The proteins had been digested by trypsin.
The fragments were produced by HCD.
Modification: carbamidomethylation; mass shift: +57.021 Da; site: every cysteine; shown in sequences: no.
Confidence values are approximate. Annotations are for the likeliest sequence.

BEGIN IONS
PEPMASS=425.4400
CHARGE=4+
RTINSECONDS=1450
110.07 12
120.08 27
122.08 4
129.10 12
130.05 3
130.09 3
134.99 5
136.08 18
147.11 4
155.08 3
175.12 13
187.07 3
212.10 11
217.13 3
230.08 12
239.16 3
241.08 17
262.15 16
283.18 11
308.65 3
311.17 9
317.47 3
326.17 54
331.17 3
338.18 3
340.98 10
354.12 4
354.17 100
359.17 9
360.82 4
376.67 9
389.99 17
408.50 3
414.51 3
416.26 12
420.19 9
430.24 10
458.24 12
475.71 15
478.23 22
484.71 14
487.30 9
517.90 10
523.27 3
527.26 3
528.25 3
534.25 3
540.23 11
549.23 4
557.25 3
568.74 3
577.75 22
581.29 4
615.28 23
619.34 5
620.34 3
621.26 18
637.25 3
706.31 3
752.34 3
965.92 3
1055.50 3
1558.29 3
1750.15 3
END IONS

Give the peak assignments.
y1	175.12
y2	262.15
y4	478.23
y5	615.28
y6	752.34
y6++	376.67
y7++	420.19
y8++	484.71
y9++	549.23
y10++	577.75
y11++	621.26
y11+++	414.51
y15+++	517.90
b4	359.17
b5	458.24
y8-H2O++	475.71
y9-H2O++	540.23
y10-H2O++	568.74
b6-H2O	527.26
a2	217.13
a4	331.17
a5	430.24
PGG internal	212.10
PGGV internal	311.17
immonium H	110.07
immonium F	120.08

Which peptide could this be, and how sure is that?
FPGGVSGEESHHSESR
Match confidence: probable
Close rivals: n/a